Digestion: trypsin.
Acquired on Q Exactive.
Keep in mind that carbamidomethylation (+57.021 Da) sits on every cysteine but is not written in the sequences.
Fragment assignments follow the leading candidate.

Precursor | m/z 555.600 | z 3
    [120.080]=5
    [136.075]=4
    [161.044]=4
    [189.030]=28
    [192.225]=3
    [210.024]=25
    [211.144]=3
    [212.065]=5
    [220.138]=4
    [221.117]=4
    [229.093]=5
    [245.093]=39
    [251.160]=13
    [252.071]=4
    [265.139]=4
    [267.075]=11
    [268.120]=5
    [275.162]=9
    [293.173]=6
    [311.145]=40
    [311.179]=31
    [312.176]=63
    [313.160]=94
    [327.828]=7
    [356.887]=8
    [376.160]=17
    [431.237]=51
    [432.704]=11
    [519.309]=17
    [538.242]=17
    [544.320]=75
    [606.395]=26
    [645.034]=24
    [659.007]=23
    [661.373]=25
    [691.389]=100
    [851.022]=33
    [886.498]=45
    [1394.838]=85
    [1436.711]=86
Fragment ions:
431.237	y4
544.320	y5
691.389	y6
229.093	b2
376.160	b3
212.065	b2-17
120.080	imm. F
136.075	imm. Y
Suggested sequence: NNFYSYNAFINAAR
Est. probability: 0.90
Calculated monoisotopic mass: 1663.7743 Da
Explained intensity: 25%
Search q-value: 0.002
Order taken from the database: Y4-A8, N11-R14